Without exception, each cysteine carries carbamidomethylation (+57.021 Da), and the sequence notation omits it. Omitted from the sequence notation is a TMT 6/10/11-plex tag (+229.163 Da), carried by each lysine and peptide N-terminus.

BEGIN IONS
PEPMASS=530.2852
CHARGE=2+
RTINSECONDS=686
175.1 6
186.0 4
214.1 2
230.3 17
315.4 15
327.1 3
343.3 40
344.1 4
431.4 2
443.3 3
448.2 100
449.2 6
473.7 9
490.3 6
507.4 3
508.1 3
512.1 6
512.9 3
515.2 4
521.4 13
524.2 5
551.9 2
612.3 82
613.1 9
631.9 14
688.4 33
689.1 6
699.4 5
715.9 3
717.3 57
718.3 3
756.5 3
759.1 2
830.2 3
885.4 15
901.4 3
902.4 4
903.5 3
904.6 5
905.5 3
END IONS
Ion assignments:
y1: 175.1
y4: 448.2
y7: 717.3
b1: 343.3
b4: 612.3
b5: 699.4
b6: 756.5
b7: 885.4
a1: 315.4
prec-H2O^2: 521.4
y4 M+1: 449.2
y7 M+1: 718.3
Interpretation: LPGDSGER (0.95)
Molecular formula: C41[13C]4H75N12[15N]O16
Calculated mass: 1058.5559 Da
Mass error: -0.1 ppm
From protein: Tumor suppressor candidate gene 1 protein homolog (Tusc1, Q673H1)
Residues: 110-117
Organism: Mus musculus
Neutral mass: 1058.556 Da

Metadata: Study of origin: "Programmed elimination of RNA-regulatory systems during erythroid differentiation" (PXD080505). Species in the dataset: Homo sapiens and Mus musculus. Sample conditions: material: sorted blood reticulocytes; method: TMT multiplexed, SPS-MS3 with FAIMS; fraction: BPRP fraction 10. Proteins were cut into peptides with trypsin. Precursors were fragmented using CID. MS2 resolution: low (0.5 m/z tolerance).